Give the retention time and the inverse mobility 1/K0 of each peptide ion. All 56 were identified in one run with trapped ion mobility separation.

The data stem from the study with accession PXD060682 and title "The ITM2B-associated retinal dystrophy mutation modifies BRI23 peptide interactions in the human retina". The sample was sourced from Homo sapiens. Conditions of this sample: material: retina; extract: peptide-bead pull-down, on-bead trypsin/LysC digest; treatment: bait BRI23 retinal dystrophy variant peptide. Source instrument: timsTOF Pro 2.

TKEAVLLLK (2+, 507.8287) RT 19.5 min; 1/K0 = 0.872
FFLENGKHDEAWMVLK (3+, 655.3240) RT 33.6 min; 1/K0 = 0.929
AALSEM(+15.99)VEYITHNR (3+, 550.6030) RT 39.2 min; 1/K0 = 0.815
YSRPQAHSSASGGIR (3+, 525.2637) RT 6.3 min; 1/K0 = 0.752
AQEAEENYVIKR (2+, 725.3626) RT 12.3 min; 1/K0 = 1.031
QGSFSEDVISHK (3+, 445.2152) RT 15.5 min; 1/K0 = 0.759
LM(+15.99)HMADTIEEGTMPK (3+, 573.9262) RT 23.6 min; 1/K0 = 0.865
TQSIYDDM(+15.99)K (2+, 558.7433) RT 15.7 min; 1/K0 = 0.887
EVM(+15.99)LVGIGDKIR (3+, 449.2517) RT 29.4 min; 1/K0 = 0.796
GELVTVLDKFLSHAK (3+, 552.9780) RT 41.6 min; 1/K0 = 0.827
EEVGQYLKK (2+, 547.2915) RT 12.1 min; 1/K0 = 0.890
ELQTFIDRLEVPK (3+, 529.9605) RT 34.9 min; 1/K0 = 0.785
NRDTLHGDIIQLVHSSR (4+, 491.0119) RT 25.4 min; 1/K0 = 0.836
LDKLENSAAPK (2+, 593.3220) RT 8.4 min; 1/K0 = 0.940
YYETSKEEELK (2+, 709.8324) RT 9.8 min; 1/K0 = 1.028
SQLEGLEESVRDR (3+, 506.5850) RT 21.7 min; 1/K0 = 0.829
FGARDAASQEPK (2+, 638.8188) RT 10.3 min; 1/K0 = 0.933
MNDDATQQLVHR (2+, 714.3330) RT 13.0 min; 1/K0 = 1.027
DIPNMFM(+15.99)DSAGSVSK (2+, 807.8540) RT 34.0 min; 1/K0 = 1.036
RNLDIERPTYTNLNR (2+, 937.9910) RT 17.6 min; 1/K0 = 1.196
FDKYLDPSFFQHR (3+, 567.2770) RT 30.4 min; 1/K0 = 0.853
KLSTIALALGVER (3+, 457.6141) RT 32.2 min; 1/K0 = 0.806
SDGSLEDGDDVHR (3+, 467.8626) RT 8.2 min; 1/K0 = 0.764
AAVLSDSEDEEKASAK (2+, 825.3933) RT 9.4 min; 1/K0 = 1.117
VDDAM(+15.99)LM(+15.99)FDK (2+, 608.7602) RT 31.9 min; 1/K0 = 0.909
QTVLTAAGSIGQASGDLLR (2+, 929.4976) RT 34.5 min; 1/K0 = 1.157
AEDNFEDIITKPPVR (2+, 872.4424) RT 30.6 min; 1/K0 = 1.108
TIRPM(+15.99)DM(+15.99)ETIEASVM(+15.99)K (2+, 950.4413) RT 34.9 min; 1/K0 = 1.149
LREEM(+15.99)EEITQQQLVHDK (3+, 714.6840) RT 22.3 min; 1/K0 = 0.961
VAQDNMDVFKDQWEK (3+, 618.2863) RT 27.8 min; 1/K0 = 0.848
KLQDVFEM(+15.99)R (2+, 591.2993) RT 25.1 min; 1/K0 = 0.915
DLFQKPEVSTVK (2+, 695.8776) RT 20.8 min; 1/K0 = 1.029
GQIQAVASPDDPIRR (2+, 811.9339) RT 16.4 min; 1/K0 = 1.108
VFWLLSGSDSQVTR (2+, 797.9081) RT 38.7 min; 1/K0 = 1.072
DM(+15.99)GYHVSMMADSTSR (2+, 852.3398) RT 17.5 min; 1/K0 = 1.087
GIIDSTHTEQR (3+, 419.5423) RT 9.3 min; 1/K0 = 0.754
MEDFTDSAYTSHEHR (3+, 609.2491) RT 14.4 min; 1/K0 = 0.875
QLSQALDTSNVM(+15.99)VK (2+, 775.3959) RT 24.3 min; 1/K0 = 1.047
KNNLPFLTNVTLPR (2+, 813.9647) RT 35.6 min; 1/K0 = 1.073
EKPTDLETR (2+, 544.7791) RT 7.7 min; 1/K0 = 0.851
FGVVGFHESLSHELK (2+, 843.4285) RT 26.6 min; 1/K0 = 1.159
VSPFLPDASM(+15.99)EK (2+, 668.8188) RT 28.5 min; 1/K0 = 0.974
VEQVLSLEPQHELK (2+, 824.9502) RT 24.4 min; 1/K0 = 1.094
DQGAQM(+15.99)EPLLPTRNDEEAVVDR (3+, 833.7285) RT 28.8 min; 1/K0 = 0.997
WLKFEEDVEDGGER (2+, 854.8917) RT 26.2 min; 1/K0 = 1.119
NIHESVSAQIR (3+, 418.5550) RT 11.5 min; 1/K0 = 0.775
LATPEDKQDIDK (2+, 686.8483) RT 9.0 min; 1/K0 = 0.968
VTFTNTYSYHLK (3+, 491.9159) RT 22.3 min; 1/K0 = 0.795
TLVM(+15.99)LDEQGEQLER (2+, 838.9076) RT 28.8 min; 1/K0 = 1.078
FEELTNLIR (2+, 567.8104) RT 33.4 min; 1/K0 = 0.906
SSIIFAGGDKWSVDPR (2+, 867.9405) RT 31.2 min; 1/K0 = 1.201
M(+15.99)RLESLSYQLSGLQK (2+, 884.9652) RT 32.0 min; 1/K0 = 1.141
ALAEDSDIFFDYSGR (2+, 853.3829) RT 35.7 min; 1/K0 = 1.098
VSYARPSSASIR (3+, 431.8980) RT 10.8 min; 1/K0 = 0.809
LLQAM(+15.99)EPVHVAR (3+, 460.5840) RT 21.3 min; 1/K0 = 0.813
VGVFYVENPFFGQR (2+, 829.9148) RT 41.1 min; 1/K0 = 1.078